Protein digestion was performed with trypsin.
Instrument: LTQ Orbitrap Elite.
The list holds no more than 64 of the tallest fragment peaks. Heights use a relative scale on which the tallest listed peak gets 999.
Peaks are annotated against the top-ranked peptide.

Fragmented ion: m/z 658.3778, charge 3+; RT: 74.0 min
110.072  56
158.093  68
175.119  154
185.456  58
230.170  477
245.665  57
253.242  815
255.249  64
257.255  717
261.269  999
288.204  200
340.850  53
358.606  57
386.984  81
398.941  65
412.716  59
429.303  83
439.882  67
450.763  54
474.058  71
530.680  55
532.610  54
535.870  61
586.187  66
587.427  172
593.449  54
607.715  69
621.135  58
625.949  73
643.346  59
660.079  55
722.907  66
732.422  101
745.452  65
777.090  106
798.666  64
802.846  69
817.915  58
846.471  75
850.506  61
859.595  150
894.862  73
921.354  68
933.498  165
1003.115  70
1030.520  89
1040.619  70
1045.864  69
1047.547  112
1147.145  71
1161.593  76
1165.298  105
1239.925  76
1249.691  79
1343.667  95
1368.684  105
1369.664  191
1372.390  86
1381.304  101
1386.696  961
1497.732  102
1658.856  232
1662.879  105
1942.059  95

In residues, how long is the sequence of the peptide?
14 amino acid residues.

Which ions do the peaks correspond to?
175.119: y1 +R; 288.204: y2 +L; 732.422: y6; 846.471: y7 +N; 933.498: y8 +S; 1047.547: y9 +N; 1161.593: y10 +N; 1386.696: y13 +PGA; 587.427: b1 +[+229.1629]-K[+229.1629]; 1040.619: b6; 158.093: y1-NH3; 1030.520: y9-NH3; 1368.684: y13-H2O; 1369.664: y13-NH3; 230.170: cleaved tag

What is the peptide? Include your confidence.
[+229.1629]-K[+229.1629]PGANNSNTTLELR
Probability correct: 99%
Alternatives: none

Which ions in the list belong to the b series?
b1 and b6.